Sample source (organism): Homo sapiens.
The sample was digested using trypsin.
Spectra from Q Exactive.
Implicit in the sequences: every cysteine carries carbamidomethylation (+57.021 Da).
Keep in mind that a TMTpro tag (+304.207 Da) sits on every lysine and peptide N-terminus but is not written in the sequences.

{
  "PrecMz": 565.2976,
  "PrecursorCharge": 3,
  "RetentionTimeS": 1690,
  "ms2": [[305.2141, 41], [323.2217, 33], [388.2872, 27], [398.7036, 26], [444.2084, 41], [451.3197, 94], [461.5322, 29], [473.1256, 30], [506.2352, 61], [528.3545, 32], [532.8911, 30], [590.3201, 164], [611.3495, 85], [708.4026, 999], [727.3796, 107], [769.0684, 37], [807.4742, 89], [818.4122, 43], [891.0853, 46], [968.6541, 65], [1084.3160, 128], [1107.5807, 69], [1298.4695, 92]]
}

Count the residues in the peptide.
The peptide is 9 residues long.

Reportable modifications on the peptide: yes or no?
Modifications to report: none.

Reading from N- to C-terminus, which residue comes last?
Lysine, K.

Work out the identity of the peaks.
{"451.3197": "y1", "611.3495": "y2", "708.4026": "y3", "807.4742": "y4", "590.3201": "b3", "727.3796": "b4", "444.2084": "b5^2", "305.2141": "tag ion"}

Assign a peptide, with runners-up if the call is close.
GNNHCVPCK - confident

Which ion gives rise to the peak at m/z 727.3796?
Identity of m/z 727.3796: b4 - the first 4 residues (GNNH), charge 1+.

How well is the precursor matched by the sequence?
The mass error is +1.4 ppm, as the calculated m/z is 565.2968.